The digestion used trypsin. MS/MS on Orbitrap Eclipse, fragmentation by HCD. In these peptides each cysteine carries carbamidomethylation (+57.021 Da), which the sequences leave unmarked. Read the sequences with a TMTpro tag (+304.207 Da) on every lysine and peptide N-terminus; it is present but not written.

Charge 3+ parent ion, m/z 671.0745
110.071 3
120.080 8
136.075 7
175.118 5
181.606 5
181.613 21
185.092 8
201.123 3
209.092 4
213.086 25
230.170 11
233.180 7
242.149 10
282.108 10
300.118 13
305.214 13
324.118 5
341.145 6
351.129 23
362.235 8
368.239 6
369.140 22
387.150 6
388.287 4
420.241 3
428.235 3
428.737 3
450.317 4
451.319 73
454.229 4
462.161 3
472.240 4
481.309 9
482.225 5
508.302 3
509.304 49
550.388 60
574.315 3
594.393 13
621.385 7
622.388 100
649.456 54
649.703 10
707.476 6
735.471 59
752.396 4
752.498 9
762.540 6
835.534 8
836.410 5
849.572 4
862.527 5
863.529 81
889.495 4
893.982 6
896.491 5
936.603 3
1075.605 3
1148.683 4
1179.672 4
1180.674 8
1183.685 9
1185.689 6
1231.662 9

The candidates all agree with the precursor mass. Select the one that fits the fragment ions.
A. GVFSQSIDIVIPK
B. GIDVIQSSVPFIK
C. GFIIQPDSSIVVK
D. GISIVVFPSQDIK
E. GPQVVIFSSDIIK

Select C (GFIIQPDSSIVVK). b and y ions with a match: 2 for A, 2 for B, 13 for C, 2 for D and 2 for E.

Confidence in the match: almost certain
Ions assigned:
622.388	b3
863.529	b5
451.319	y1
550.388	y2
735.471	b4
649.456	y3
509.304	b2
213.086	int(PD)
300.118	int(PDS)
594.393	a3
305.214	whole tag
282.108	int(PDS-H2O)
242.149	int(IQ)
1231.662	b9-H2O
481.309	a2
185.092	int(PD-CO)
835.534	a5
362.235	b1
120.080	immonium F
387.150	int(PDSS)
707.476	a4
341.145	int(QPD)
762.540	y4
454.229	int(IQPD)
849.572	y5
1148.683	y8
1075.605	b7
936.603	y6
201.123	int(SI)